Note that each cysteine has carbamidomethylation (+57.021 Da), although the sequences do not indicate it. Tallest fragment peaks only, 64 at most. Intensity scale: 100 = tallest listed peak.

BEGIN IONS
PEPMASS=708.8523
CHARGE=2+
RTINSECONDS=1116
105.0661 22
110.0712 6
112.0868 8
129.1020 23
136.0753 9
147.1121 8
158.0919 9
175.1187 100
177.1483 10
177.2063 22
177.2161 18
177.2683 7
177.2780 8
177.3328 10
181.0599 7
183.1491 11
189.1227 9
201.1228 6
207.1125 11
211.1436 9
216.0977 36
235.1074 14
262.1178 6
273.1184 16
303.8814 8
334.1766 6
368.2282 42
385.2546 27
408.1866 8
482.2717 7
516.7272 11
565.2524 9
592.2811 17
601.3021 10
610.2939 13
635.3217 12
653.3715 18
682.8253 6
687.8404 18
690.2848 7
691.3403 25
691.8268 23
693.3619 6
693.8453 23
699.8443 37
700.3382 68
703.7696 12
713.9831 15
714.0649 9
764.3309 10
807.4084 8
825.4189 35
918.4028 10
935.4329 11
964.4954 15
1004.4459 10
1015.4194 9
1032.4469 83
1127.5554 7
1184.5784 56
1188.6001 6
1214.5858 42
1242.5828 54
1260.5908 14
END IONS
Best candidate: SQGYRDGPGNPLR - firm, 99%
Modifications: none; Calculated mass: 1415.6906 Da; Precursor error: -0.4 ppm; Backbone bonds with an ion: 8 of 12; Source protein: Ubiquitin carboxyl-terminal hydrolase 7 (USP7, Q93009); Protein positions: 842-854; Organism: Homo sapiens; Measured neutral mass: 1415.690 Da
Matched peaks: 112.0868 imm(R-NH3), 136.0753 imm(Y), 158.0919 y1-NH3+, 175.1187 y1+, 183.1491 int(PL-CO), 211.1436 int(PL), 216.0977 b2+, 273.1184 b3+, 368.2282 y3-NH3+, 385.2546 y3+, 482.2717 y4-NH3+, 516.7272 b10++, 565.2524 b11++, 592.2811 b5+, 601.3021 y11++, 653.3715 y6+, 690.2848 b6-NH3+, 693.3619 y7-NH3+, 699.8443 prec-H2O++, 700.3382 prec-NH3++, 764.3309 b7+, 807.4084 y8-H2O+, 825.4189 y8+, 918.4028 b9+, 964.4954 y9-NH3+, 1004.4459 a10+, 1015.4194 b10-NH3+, 1032.4469 b10+, 1127.5554 y10-NH3+, 1184.5784 y11-NH3+, 1214.5858 a12+, 1242.5828 b12+

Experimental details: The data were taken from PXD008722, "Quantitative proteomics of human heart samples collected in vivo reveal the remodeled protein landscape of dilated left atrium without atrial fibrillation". Taxon: Homo sapiens. Experimental condition: material: right atrium biopsy; clinical group: mitral valve regurgitation; fraction: 2. Peptides were generated by digestion with trypsin. Instrument: Q Exactive; fragmentation: HCD.